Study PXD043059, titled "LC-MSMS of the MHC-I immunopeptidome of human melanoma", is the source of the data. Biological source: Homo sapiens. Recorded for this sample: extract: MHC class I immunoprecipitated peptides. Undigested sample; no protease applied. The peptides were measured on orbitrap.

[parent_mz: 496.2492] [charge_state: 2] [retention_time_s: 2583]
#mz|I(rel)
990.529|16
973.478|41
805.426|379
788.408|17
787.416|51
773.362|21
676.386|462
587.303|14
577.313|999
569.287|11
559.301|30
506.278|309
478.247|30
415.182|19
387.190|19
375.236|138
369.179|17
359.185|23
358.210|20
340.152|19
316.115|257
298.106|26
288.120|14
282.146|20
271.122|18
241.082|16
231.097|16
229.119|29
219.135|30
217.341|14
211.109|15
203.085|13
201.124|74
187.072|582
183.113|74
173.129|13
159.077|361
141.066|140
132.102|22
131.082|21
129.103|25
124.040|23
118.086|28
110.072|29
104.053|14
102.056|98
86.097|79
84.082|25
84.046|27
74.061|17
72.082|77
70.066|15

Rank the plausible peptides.
GEEVAMRTV
Chance of being right: 99%

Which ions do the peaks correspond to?
imm. V = 72.08, imm. T = 74.06, imm. E-H2O = 84.05, imm. E = 102.06, imm. M = 104.05, y(1) = 118.09, a(2) = 159.08, b(2) = 187.07, y(2)-H2O = 201.12, int. AM = 203.09, int. EV-H2O = 211.11, y(2) = 219.14, int. EV = 229.12, a(3) = 288.12, b(3)-H2O = 298.11, b(3) = 316.12, y(3)-NH3 = 358.21, int. AMR = 359.19, y(3) = 375.24, b(7)++ = 387.19, b(4) = 415.18, y(4) = 506.28, y(5)-H2O = 559.30, y(5) = 577.31, y(6) = 676.39, b(7) = 773.36, y(7)-H2O = 787.42, y(7)-NH3 = 788.41, y(7) = 805.43